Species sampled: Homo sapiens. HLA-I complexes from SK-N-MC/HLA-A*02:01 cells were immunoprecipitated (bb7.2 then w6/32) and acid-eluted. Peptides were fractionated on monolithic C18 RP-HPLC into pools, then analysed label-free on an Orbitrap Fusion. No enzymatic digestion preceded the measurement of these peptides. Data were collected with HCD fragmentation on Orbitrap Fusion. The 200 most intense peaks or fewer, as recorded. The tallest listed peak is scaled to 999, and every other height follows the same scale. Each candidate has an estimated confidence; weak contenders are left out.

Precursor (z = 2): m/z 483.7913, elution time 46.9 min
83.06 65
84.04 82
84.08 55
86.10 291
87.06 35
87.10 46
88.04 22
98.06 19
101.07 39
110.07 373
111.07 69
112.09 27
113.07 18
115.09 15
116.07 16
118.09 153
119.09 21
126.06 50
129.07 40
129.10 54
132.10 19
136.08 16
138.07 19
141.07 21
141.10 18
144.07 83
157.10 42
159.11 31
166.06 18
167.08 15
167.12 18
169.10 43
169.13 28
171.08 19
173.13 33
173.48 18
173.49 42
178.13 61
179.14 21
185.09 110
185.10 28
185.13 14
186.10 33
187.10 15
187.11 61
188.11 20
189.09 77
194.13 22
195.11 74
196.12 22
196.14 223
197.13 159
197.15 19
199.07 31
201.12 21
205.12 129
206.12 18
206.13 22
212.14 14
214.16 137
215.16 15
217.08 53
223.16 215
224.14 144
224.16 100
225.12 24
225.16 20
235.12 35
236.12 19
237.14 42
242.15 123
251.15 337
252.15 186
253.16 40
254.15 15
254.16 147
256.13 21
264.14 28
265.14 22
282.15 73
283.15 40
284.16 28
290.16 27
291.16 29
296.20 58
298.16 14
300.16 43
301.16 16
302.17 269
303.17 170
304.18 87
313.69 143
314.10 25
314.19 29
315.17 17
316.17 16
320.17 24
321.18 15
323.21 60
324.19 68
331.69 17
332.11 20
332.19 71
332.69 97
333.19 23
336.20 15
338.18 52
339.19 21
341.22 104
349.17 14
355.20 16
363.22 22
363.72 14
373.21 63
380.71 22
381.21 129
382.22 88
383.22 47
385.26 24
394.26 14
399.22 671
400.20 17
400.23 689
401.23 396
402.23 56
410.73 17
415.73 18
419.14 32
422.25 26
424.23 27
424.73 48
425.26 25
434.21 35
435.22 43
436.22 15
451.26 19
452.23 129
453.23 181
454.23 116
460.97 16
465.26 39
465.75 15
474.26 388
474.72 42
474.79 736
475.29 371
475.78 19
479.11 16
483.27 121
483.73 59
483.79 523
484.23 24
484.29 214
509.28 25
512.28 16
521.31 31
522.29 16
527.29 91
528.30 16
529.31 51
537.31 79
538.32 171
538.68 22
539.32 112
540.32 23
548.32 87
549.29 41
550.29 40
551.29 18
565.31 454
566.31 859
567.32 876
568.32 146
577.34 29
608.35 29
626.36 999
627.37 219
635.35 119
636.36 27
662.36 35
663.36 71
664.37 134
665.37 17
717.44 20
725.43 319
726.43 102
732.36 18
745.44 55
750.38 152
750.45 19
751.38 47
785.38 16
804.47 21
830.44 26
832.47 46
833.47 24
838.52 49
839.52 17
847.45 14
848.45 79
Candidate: QLVPRPASV
Posterior probability: 0.99
Modifications: none | Calculated monoisotopic mass: 965.5658 Da | Precursor mass error: +2.3 ppm | Explained intensity: 32% | Cleavages seen: 7 of 8 | Source protein: Histone acetyltransferase KAT2A (KAT2A, Q92830) | Location: 388-396 | Organism: Homo sapiens | Precursor neutral mass: 965.568 Da
Interpreted peaks:
y1	118.09
y2	205.12
y4	373.21
y5	529.31
y6	626.36
y6++	313.69
y7	725.43
y7++	363.22
y8	838.52
b2	242.15
b3	341.22
b8++	425.26
y2-H2O	187.11
y4-H2O	355.20
y5-NH3	512.28
y6-H2O	608.35
b2-H2O	224.14
b2-NH3	225.12
b3-H2O	323.21
b3-NH3	324.19
b5-NH3	577.34
b7-NH3	745.44
b8-NH3	832.47
a1	101.07
a2	214.16
parent-H2O++	474.79
parent++	483.79
internal-PAS	256.13
internal-PRPA	422.25
internal-PRPAS	509.28
imm(Q-NH3)	84.04
imm(L/I)	86.10
imm(R-NH3)	112.09
imm(L/I) isotope	87.10
y1 isotope	119.09
y2-H2O isotope	188.11
y2 isotope	206.12
a2 isotope	215.16
y6++ isotope	314.19
y7++ isotope	363.72
parent-H2O++ isotope	475.29
parent++ isotope	484.29
y6 isotope	627.37
y7 isotope	726.43
b8-NH3 isotope	833.47
y8 isotope	839.52
Probably mixed in: HLSNIPPSV [z=2] - b2 251.15, y3 302.17, b3 338.18, y4 399.22, b4 452.23, b5 565.31, b6 662.36